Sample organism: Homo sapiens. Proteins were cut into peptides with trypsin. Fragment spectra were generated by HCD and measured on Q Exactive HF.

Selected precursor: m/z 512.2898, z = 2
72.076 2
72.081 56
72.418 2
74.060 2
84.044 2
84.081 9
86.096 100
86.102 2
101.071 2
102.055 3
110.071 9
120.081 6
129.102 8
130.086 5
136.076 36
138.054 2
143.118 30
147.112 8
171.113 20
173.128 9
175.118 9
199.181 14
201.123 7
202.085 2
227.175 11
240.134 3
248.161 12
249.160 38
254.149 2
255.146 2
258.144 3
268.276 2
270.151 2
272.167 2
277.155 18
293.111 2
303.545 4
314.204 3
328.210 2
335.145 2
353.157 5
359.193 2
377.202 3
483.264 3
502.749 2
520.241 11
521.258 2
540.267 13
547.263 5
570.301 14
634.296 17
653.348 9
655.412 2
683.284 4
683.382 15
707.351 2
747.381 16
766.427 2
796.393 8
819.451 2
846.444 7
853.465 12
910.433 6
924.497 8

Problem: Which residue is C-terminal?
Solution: Residue: lysine (K).

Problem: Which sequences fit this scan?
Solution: VASLIYETK [near certain]

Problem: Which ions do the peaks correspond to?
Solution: 72.081 -> Imm-V; 74.060 -> Imm-T; 84.044 -> Imm-E-H2O; 84.081 -> Imm-K-NH3; 86.096 -> Imm-L/I; 102.055 -> Imm-E; 129.102 -> y1-H2O; 130.086 -> y1-NH3; 136.076 -> Imm-Y; 143.118 -> a2; 147.112 -> y1; 171.113 -> b2; 173.128 -> internal SL-CO; 199.181 -> internal LI-CO; 201.123 -> internal SL; 227.175 -> internal LI; 240.134 -> b3-H2O; 248.161 -> y2; 249.160 -> internal IY-CO; 258.144 -> b3; 277.155 -> internal IY; 293.111 -> internal YE; 314.204 -> internal SLI; 359.193 -> y3-H2O; 377.202 -> y3; 540.267 -> y4; 653.348 -> y5; 766.427 -> y6; 853.465 -> y7; 924.497 -> y8

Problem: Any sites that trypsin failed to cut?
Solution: Zero missed sites.

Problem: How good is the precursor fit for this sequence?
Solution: +0.2 ppm, based on a calculated m/z of 512.2897.

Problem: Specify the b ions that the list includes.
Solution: b2 and b3.

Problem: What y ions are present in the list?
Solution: y1, y2, y3, y4, y5, y6, y7 and y8.